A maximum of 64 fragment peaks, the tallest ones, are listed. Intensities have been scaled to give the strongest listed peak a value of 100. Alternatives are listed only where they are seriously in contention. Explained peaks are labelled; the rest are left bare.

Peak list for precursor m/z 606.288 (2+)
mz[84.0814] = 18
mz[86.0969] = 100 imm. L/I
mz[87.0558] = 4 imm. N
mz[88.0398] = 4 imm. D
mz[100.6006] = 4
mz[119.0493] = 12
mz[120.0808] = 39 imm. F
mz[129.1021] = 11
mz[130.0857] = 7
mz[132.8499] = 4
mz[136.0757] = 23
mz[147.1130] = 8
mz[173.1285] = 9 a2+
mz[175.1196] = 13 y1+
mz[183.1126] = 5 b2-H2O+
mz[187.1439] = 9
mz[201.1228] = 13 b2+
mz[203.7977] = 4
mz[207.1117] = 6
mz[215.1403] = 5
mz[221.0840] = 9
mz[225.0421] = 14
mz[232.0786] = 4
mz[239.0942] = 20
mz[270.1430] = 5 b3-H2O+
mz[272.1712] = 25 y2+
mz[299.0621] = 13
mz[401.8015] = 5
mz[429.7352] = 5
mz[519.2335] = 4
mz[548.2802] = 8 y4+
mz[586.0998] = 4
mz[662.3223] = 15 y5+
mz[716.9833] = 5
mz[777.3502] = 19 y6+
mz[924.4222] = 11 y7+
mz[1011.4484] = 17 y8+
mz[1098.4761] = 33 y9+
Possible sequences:
1. ISSFDNFEPR	confident
PTMs: none | Molecular formula: C54H78N14O18 | From protein: Outer membrane receptor proteins, mostly Fe transport (SAMN05444388_103133, A0A1M5KNR4) | Protein positions: 577-586 | Taxon: Flavobacterium johnsoniae

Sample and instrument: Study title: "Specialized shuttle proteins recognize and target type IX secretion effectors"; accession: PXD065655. Organism: Flavobacterium johnsoniae. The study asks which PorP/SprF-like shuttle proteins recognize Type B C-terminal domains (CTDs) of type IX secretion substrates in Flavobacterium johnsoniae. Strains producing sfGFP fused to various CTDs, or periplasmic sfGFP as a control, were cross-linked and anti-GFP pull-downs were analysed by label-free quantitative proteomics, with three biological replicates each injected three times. Cleavage enzyme: trypsin. The peptides were measured on Q Exactive Plus. The software merged each recognised isotope cluster into one peak at charge 1.